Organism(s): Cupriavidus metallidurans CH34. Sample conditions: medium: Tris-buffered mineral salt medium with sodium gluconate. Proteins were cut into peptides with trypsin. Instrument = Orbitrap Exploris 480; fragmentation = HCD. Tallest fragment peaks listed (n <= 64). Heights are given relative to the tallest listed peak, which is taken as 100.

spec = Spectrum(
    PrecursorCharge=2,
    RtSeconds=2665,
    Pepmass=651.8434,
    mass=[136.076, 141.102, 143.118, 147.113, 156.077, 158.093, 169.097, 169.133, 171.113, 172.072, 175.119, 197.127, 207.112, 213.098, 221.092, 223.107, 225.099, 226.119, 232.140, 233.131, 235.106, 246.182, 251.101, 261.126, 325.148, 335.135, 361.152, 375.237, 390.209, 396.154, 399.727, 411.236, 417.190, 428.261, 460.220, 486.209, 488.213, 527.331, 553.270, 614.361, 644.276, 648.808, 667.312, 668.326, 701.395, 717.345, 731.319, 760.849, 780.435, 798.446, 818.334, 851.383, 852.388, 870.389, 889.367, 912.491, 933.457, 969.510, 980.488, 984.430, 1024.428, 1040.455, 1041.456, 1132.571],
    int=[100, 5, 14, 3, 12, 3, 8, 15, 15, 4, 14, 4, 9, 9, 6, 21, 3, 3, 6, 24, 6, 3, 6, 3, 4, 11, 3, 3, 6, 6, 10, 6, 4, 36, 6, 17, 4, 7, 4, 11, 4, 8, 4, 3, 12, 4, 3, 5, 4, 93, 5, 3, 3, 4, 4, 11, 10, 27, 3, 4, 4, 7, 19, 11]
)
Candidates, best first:
* VAYGNPSSVPVGR - high
Chemical formula: C57H91N17O18
Theoretical neutral mass: 1301.6728 Da
Bond coverage: 10 of 12
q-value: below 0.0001
Protein: Molybdate transporter subunit periplasmic-binding component of ABC superfamily (modA, Q1LQW9)
Protein positions: 140-152
Species: Cupriavidus metallidurans
Measured neutral mass: 1301.672 Da
What each peak is:
136.08: imm(Y)
798.45: y8
428.26: y4
969.51: y10
171.11: b2
169.13: VP-CO internal
175.12: y1
143.12: a2
701.40: y7
912.49: y9
1132.57: y11
335.14: YGN internal
614.36: y6
399.73: y8^2
207.11: AY-CO internal
527.33: y5
232.14: y2
411.24: y4-NH3
235.11: AY internal
221.09: YG internal
488.21: b5-NH3
197.13: VP internal
780.44: y8-H2O
172.07: GN internal
158.09: y1-NH3